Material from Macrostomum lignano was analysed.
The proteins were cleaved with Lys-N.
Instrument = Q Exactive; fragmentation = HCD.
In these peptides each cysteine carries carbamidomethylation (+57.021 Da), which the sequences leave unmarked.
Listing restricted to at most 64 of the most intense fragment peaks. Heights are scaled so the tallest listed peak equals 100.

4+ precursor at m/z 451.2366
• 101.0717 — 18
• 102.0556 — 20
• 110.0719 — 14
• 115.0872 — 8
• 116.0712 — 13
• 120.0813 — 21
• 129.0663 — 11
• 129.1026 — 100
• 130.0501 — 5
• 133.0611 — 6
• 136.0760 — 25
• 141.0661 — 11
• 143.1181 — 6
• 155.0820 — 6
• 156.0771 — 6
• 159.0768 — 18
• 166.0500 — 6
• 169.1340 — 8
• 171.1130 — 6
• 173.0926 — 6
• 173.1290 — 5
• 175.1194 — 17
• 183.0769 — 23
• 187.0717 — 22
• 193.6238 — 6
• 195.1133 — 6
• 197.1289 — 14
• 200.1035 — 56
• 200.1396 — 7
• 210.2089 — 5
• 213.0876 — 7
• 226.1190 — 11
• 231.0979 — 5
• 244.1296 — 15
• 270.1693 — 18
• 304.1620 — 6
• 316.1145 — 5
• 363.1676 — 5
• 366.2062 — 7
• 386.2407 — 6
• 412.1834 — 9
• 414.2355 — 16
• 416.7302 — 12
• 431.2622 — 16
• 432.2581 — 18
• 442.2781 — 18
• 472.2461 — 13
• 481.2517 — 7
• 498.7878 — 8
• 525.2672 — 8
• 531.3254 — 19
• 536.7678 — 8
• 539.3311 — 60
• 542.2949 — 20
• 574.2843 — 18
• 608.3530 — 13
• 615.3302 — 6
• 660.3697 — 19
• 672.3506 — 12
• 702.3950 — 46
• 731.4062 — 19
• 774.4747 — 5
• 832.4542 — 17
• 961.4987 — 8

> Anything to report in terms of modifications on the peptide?
None to report.

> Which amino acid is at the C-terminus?
R (arginine).

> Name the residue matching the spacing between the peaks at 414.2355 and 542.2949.
The gap amounts to 128.0594; the matching residue is glutamine (Q) at residue mass 128.0586.

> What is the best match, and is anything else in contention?
KDGIQIGEETAEVKER
Estimated probability: 0.90

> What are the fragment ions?
ion	m/z
y1+	175.12
y2+	304.16
y3+	432.26
y4+	531.33
y5+	660.37
y6+	731.41
y6++	366.21
y7+	832.45
y7++	416.73
y8+	961.50
y8++	481.25
y10++	574.28
b2+	244.13
b4+	414.24
b5+	542.29
y8-H2O++	472.25
y9-H2O++	536.77
b2-H2O+	226.12
b5-NH3+	525.27
a4+	386.24
internal GEE	316.11
immonium Q	101.07
immonium E	102.06

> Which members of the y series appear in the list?
y1, y2, y3, y4, y5, y6, y7, y8 and y10.

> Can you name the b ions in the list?
b2, b4 and b5.